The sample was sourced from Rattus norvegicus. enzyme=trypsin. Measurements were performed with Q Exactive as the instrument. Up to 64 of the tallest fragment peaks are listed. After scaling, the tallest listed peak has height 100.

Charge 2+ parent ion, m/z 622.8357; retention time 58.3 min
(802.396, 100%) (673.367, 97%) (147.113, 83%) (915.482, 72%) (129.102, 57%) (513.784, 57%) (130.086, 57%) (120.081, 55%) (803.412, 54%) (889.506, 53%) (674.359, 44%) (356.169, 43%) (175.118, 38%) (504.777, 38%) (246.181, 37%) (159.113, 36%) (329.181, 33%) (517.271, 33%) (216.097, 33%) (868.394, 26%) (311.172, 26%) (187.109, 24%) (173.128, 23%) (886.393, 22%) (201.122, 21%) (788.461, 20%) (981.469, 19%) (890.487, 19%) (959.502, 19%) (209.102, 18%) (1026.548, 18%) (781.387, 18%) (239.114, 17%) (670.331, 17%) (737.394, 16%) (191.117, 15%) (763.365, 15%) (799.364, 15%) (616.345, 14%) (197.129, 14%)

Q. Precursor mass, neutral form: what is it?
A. Taking the proton mass 1.00728 off the m/z and then multiplying by 2 gives 1243.657 Da.

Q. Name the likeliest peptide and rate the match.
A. FAHTNVESLVK
Confidence in the match: confident, 99%
Not ruled out: none close

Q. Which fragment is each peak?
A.
120.081,immonium F
129.102,y1-H2O
130.086,y1-NH3
147.113,y1
173.128,internal SL-CO
191.117,a2
201.122,internal SL
209.102,internal AH
216.097,internal TN
239.114,internal HT
246.181,y2
356.169,b3
504.777,y9-H2O++
513.784,y9++
670.331,b6
788.461,y7
799.364,b7
868.394,b8-H2O
886.393,b8
889.506,y8
981.469,b9-H2O
1026.548,y9